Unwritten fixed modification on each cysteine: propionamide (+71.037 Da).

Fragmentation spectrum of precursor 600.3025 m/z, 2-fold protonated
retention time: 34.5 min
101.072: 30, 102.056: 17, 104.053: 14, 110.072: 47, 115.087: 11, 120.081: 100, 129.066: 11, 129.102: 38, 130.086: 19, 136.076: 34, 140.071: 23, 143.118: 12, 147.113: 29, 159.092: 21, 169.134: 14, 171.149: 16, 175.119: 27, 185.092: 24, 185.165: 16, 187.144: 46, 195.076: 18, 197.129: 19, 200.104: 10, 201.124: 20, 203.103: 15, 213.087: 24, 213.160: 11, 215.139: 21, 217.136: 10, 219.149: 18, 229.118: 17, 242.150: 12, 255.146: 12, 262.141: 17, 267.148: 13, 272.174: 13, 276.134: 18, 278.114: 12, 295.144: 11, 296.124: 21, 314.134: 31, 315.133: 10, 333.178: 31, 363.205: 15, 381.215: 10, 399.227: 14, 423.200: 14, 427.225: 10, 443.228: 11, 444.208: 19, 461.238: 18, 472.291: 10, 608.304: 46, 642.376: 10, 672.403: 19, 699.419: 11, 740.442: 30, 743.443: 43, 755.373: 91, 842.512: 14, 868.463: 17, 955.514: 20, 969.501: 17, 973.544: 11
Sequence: ETTIFFQADK (prob. 99%)
Modified residues: none
Chemical formula: C55H82N12O18
Calculated mass: 1198.5870 Da
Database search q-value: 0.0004
Marked peaks:
120.081,immonium F
755.373,y_6
608.304,y_5
129.102,y_1-H2O
314.134,b_3-H2O
333.178,y_3
101.072,immonium Q
147.113,y_1
213.087,b_2-H2O
130.086,y_1-NH3
444.208,y_4-NH3
461.238,y_4
262.141,y_2
868.463,y_7
969.501,y_8
102.056,a_1
203.103,a_2
423.200,FFQ internal
443.228,y_4-H2O
427.225,b_4-H2O
315.133,QAD internal

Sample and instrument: Protease: trypsin. Instrument for these spectra: Q Exactive.